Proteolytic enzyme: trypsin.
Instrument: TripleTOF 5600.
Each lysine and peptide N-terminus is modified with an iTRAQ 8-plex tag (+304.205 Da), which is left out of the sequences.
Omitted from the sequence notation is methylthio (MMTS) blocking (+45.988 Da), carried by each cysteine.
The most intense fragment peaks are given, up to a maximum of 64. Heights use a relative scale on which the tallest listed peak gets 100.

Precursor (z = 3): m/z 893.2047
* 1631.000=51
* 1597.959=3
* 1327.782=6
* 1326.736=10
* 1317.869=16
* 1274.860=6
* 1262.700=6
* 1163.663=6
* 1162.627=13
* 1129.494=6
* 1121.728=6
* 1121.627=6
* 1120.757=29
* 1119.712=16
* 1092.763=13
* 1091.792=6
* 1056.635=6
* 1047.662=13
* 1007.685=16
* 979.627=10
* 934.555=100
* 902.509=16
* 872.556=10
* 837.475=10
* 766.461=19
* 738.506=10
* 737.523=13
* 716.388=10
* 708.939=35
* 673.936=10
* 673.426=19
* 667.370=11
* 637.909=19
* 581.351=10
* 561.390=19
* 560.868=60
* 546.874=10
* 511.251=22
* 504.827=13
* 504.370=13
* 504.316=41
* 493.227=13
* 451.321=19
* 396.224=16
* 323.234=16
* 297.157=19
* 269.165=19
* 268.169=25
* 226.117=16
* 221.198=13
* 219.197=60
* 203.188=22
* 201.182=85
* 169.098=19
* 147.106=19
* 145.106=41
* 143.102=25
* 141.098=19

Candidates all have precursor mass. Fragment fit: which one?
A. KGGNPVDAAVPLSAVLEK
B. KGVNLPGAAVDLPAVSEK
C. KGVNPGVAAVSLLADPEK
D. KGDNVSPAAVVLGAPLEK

Candidate B. Tally of matched b and y ions: 2 for A, 9 for B, 2 for C and 2 for D.

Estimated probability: 0.99
Fragment ions: 268.169 -> LPG internal, 297.157 -> PGAA internal, 396.224 -> PGAAV internal, 451.321 -> y1+, 511.251 -> PGAAVD internal, 560.868 -> b5++, 637.909 -> b7++, 673.426 -> b8++, 708.939 -> b9++, 737.523 -> b1+, 766.461 -> y4+, 934.555 -> y6+, 1631.000 -> b11+